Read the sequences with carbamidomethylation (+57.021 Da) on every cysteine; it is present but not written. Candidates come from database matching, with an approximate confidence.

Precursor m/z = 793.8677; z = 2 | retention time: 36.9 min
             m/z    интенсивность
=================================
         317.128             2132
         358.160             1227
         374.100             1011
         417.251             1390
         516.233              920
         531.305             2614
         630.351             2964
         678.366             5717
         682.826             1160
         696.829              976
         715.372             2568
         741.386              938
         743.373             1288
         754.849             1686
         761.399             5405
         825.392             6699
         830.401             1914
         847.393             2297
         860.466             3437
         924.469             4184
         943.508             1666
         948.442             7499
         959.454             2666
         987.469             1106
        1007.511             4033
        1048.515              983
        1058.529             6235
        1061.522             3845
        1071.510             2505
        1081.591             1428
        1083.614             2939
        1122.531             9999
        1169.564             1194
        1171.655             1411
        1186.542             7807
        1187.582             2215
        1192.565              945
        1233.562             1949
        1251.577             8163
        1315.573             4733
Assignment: SALEDM(+15.99)VM(+15.99)FNLER
Probability: 0.99
Mods: oxidation on M6 and oxidation on M8
Mass error: +5.8 ppm
Explained intensity: 55%
Protein: Solanesyl diphosphate synthase 2, chloroplastic (SPS2, Q76FS5)
Protein positions: 403-415
Protein's organism: Arabidopsis thaliana
Measured neutral mass: 1585.721 Da
Peak assignments: y3+ = 417.251 | y4+ = 531.305 | y5+ = 678.366 | y6+ = 825.392 | y7+ = 924.469 | y8+ = 1071.510 | y9+ = 1186.542 | y10+ = 1315.573 | b5+ = 516.233 | y6-CH4SO+ = 761.399 | y7-CH4SO+ = 860.466 | y8-CH4SO+ = 1007.511 | y9-CH4SO+ = 1122.531 | y10-CH4SO+ = 1251.577

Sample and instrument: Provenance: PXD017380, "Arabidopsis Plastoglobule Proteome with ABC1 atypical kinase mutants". Organism of origin: Arabidopsis thaliana. Thylakoids pelleted from leaf homogenate; plastoglobules released by sonication and floated on sucrose, lyophilized; SDS-PAGE, lanes cut into 7 or 9 slices, in-gel trypsin digestion; label-free nano-LC-MS/MS on Q Exactive. Digestion was done with trypsin. Instrument for these spectra: Q Exactive.